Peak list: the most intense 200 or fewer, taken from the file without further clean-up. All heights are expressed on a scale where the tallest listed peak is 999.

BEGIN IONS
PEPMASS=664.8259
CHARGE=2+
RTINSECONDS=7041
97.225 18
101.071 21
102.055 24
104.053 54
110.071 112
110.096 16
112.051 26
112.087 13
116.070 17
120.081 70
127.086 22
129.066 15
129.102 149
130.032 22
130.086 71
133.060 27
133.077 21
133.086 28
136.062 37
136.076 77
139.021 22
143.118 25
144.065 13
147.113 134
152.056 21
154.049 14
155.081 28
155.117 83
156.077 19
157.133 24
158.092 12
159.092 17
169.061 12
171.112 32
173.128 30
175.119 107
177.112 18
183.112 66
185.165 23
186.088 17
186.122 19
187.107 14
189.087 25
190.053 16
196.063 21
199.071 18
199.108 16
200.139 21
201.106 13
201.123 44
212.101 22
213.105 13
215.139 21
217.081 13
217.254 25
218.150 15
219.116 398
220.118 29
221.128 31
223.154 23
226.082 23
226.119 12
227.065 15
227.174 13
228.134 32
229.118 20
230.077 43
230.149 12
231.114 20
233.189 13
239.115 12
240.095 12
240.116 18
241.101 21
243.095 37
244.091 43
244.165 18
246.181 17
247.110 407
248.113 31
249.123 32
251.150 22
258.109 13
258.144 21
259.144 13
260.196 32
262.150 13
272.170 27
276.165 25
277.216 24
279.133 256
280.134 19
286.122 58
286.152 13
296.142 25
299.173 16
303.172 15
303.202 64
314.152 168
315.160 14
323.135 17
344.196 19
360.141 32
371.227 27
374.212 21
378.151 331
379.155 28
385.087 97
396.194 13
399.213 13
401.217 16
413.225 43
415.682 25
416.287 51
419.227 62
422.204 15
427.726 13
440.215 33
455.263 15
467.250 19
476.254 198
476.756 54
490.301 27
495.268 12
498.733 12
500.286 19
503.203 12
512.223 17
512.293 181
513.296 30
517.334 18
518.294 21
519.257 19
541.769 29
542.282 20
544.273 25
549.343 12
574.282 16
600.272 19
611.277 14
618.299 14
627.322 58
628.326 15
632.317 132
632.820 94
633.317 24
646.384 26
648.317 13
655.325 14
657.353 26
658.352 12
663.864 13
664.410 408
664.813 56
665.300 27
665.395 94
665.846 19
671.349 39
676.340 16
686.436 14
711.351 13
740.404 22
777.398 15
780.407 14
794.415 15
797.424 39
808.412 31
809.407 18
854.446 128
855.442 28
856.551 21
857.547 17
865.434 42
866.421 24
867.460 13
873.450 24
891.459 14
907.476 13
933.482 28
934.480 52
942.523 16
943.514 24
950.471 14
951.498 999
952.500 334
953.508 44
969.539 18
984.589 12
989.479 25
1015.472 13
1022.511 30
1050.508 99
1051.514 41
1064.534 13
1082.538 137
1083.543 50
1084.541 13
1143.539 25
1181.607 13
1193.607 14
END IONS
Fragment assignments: 175.119 -> y1, 276.165 -> y2, 413.225 -> y3, 512.293 -> y4, 627.322 -> y5, 740.404 -> y6, 797.424 -> y7, 399.213 -> y7++, 854.446 -> y8, 427.726 -> y8++, 951.498 -> y9, 476.254 -> y9++, 1082.538 -> y10, 541.769 -> y10++, 1181.607 -> y11, 247.110 -> b2, 378.151 -> b3, 158.092 -> y1-NH3, 396.194 -> y3-NH3, 495.268 -> y4-NH3, 933.482 -> y9-H2O, 934.480 -> y9-NH3, 467.250 -> y9-H2O++, 1064.534 -> y10-H2O, 183.112 -> b2-CH4SO, 314.152 -> b3-CH4SO, 360.141 -> b3-H2O, 989.479 -> b10-CH4SO, 219.116 -> a2, 127.086 -> int PG-CO, 143.118 -> int GI-CO, 155.081 -> int PG, 171.112 -> int GI, 201.123 -> int ID-CO, 212.101 -> int PGG, 228.134 -> int GGI, 229.118 -> int ID, 231.114 -> int VM, 239.115 -> int HT, 286.122 -> int MPG, 440.215 -> int PGGID, 104.053 -> immonium M, 110.071 -> immonium H, 112.087 -> immonium R-NH3, 220.118 -> a2 isotope, 248.113 -> b2 isotope, 379.155 -> b3 isotope, 476.756 -> y9++ isotope, 513.296 -> y4 isotope, 628.326 -> y5 isotope, 855.442 -> y8 isotope, 952.500 -> y9 isotope, 953.508 -> y9 2nd isotope, 1083.543 -> y10 isotope, 1084.541 -> y10 2nd isotope
Interpretation: M[Oxidation]VMPGGIDVHTR
Estimated confidence: 99%
Modifications: oxidation on M1
Formula: C55H93N17O17S2
Monoisotopic mass: 1327.6377 Da
Intensity explained: 51%
Cleavages seen: 11 of 11
Species: Danio rerio
Observed mass: 1327.637 Da

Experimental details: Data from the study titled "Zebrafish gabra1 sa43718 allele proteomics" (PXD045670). The sample comes from Danio rerio. The enzyme used for digestion was trypsin. Spectrometer: Q Exactive.